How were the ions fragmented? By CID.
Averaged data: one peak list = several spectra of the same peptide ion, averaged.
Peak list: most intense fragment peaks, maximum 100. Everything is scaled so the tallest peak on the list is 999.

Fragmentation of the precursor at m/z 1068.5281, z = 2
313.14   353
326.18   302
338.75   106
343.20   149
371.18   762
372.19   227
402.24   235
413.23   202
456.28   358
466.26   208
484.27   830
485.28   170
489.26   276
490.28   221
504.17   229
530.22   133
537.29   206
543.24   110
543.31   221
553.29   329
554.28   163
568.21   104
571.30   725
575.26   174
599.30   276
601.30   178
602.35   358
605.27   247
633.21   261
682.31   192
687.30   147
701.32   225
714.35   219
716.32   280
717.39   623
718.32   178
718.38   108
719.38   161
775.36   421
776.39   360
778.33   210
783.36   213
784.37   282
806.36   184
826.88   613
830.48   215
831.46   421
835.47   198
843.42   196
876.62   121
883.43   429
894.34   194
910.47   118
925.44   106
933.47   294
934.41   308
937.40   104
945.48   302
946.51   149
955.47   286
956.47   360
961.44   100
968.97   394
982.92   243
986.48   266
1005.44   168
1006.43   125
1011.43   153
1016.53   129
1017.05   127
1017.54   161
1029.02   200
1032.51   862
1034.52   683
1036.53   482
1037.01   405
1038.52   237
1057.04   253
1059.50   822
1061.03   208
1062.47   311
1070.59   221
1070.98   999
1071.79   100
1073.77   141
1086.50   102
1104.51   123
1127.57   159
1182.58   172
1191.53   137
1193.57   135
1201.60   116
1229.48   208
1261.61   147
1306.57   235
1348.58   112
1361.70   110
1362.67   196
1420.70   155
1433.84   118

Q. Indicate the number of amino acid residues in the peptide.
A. Length: 20 residues.

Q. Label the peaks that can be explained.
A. 402.24 [y3 +NIR]; 489.26 [y4 +S]; 602.35 [y5 +L]; 717.39 [y6 +D]; 830.48 [y7 +L]; 945.48 [y8 +D]; 1032.51 [y9 +S]; 1361.70 [y12 +TEV]; 783.36 [y14 2+ +M(ox)G]; 826.88 [y15 2+ +S]; 883.43 [y16 2+ +I]; 371.18 [b4]; 484.27 [b5 +I]; 571.30 [b6 +S]; 718.32 [b7 +M(ox)]; 775.36 [b8 +G]; 1005.44 [b10 +TE]; 1104.51 [b11 +V]; 1191.53 [b12 +S]; 1306.57 [b13 +D]; 701.32 [y13-NH3 2+]; 466.26 [b5-H2O]; 553.29 [b6-H2O]; 1086.50 [b11-H2O]; 343.20 [a4]; 456.28 [a5]; 543.31 [a6]; 1059.50 [precursor-H2O 2+]; 372.19 [b4 M+1]; 485.28 [b5 M+1]

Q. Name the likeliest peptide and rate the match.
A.
#1 EAAVISM(ox)GTEVSDLDLSNIR [0.99]

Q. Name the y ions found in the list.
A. y3, y4, y5, y6, y7, y8, y9, y12, y14, y15 and y16.

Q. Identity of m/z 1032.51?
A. m/z 1032.51, ion y9, the last 9 residues (SDLDLSNIR), charge 1+.

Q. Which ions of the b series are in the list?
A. b4, b5, b6, b7, b8, b10, b11, b12 and b13.